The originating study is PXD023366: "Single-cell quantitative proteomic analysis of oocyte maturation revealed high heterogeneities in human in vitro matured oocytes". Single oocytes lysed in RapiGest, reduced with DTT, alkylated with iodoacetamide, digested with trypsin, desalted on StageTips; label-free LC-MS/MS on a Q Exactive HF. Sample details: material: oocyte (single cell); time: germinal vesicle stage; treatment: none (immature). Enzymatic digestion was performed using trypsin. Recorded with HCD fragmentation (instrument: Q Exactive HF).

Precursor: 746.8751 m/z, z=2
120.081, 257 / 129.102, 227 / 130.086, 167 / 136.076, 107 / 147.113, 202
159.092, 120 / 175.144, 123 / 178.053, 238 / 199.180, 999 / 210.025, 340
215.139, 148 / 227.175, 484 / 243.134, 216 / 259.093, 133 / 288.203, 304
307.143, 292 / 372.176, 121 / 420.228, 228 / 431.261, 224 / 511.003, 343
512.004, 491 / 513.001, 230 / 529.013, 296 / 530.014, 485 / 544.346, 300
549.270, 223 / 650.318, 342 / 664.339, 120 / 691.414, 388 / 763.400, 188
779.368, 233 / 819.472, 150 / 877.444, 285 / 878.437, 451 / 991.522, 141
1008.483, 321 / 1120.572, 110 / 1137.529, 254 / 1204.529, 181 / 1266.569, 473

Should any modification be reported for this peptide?
Yes, list carbamidomethylation on C11.

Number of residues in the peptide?
12 residues long.

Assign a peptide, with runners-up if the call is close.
{"ILEEMNLTELC[Carbamidomethyl]K": "99%"}

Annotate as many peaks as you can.
199.18 a2, 227.18 b2, 1266.57 y10, 650.32 y5, 1008.48 y8, 307.14 y2, 877.44 y7, 1137.53 y9, 420.23 y3, 129.10 y1-H2O, 549.27 y4, 243.13 internal-LE, 147.11 y1, 763.40 y6, 130.09 y1-NH3, 215.14 internal-LT, 259.09 internal-EE, 372.18 internal-LEE